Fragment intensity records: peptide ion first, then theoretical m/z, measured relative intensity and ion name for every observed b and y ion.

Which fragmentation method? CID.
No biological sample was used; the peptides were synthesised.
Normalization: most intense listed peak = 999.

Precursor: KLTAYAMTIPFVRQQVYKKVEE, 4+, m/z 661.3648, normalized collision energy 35
211.459;1 "y5+++"
242.186;4 "b2"
277.103;1 "y2"
289.171;1 "b5++"
298.836;1 "y7+++"
324.689;1 "b6++"
341.522;1 "y8+++"
343.234;4 "b3"
376.171;2 "y3"
384.208;1 "y9+++"
390.210;2 "b7++"
398.216;2 "y6++"
414.271;5 "b4"
440.733;21 "b8++"
447.750;1 "y7++"
469.265;1 "y11+++"
497.276;4 "b9++"
498.283;3 "b13+++"
504.266;7 "y4"
511.779;2 "y8++"
518.288;1 "y12+++"
540.969;2 "b14+++"
545.802;18 "b10++"
550.638;514 "y13+++"
577.334;12 "b5"
583.655;4 "b15+++"
588.333;21 "y14+++"
616.678;1 "b16+++"
619.336;5 "b11++"
622.016;14 "y15+++"
632.361;7 "y5"
648.372;27 "b6"
665.696;1 "y16+++"
668.870;1 "b12++"
689.375;3 "y17+++"
703.394;22 "y11++"
743.729;14 "y18+++"
756.429;7 "b19+++"
767.408;14 "y19+++"
776.928;35 "y12++"
779.412;32 "b7"
789.452;19 "b20+++"
795.425;16 "y6"
825.454;999 "y13++"
838.786;135 "y21+++"
880.460;100 "b8"
894.493;3 "y7"
924.514;3 "b16++"
932.520;43 "y15++"
993.544;65 "b9"
998.040;15 "y16++"
1006.045;1 "b17++"
1033.559;13 "y17++"
1070.093;1 "b18++"
1090.597;1 "b10"
1115.090;4 "y18++"
1150.609;4 "y19++"
1150.610;4 "y9"
1183.674;1 "b20++"
1237.665;1 "b11"
1257.675;2 "y21++"
1306.711;1 "y10"
1336.733;1 "b12"

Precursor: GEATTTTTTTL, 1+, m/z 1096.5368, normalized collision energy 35
334.197;54 "y3"
359.156;41 "b4"
435.245;44 "y4"
460.204;79 "b5"
536.293;201 "y5"
561.251;282 "b6"
637.340;239 "y6"
662.299;439 "b7"
738.388;266 "y7"
763.347;538 "b8"
839.436;217 "y8"
864.395;753 "b9"
910.473;208 "y9"
965.442;999 "b10"

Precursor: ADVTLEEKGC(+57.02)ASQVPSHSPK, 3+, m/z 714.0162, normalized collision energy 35
244.166;20 "y2"
278.148;1 "y5++"
286.140;22 "b3"
326.674;65 "y6++"
331.198;31 "y3"
376.208;22 "y7++"
387.187;51 "b4"
440.238;4 "y8++"
443.729;6 "b8++"
468.257;13 "y4"
472.240;23 "b9++"
483.754;35 "y9++"
500.271;45 "b5"
519.272;15 "y10++"
552.255;22 "b10++"
555.289;21 "y5"
587.774;20 "b11++"
599.288;39 "y11++"
627.798;84 "y12++"
629.314;60 "b6"
631.290;32 "b12++"
652.341;999 "y6"
691.846;57 "y13++"
695.319;78 "b13++"
744.854;111 "b14++"
751.410;118 "y7"
756.367;117 "y14++"
758.357;31 "b7"
793.380;6 "b15++"
820.888;324 "y15++"
836.896;3 "b16++"
877.431;300 "y16++"
879.468;56 "y8"
886.452;10 "b8"
905.425;26 "b17++"
927.954;380 "y17++"
943.473;11 "b9"
948.941;44 "b18++"
966.500;59 "y9"
977.489;79 "y18++"
997.468;12 "b19++"
1037.537;13 "y10"
1103.504;37 "b10"
1174.541;27 "b11"
1197.568;8 "y11"
1254.590;12 "y12"
1261.573;15 "b12"
1382.685;1 "y13"
1389.631;17 "b13"
1488.700;20 "b14"
1511.727;1 "y14"
1672.785;1 "b16"

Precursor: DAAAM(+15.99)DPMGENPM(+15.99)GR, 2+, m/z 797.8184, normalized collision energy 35
232.140;28 "y2"
258.108;56 "b3"
329.146;76 "b4"
379.176;8 "y3"
454.192;1 "y8++"
476.181;619 "b5"
476.229;619 "y4"
502.718;30 "y9++"
560.232;16 "y10++"
590.271;639 "y5"
591.208;434 "b6"
633.749;223 "y11++"
669.268;591 "y12++"
688.261;18 "b7"
704.786;560 "y13++"
719.314;83 "y6"
740.305;58 "y14++"
776.336;379 "y7"
819.301;233 "b8"
876.323;67 "b9"
907.376;40 "y8"
1004.429;999 "y9"
1005.365;742 "b10"
1119.408;920 "b11"
1119.456;920 "y10"
1216.461;12 "b12"
1266.491;210 "y11"
1337.528;41 "y12"
1363.496;86 "b13"
1408.565;7 "y13"
1420.518;33 "b14"

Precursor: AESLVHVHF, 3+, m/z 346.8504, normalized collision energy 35
152.076;1 "y2++"
166.086;37 "y1"
201.087;214 "b2"
270.140;15 "y4++"
288.119;6 "b3"
303.145;120 "y2"
319.169;5 "b6++"
319.674;35 "y5++"
368.703;1 "b7++"
376.216;18 "y6++"
401.203;4 "b4"
402.214;17 "y3"
419.732;999 "y7++"
437.233;44 "b8++"
484.253;240 "y8++"
500.271;1 "b5"
539.273;26 "y4"
637.330;1 "b6"
638.341;25 "y5"
736.399;1 "b7"
751.425;1 "y6"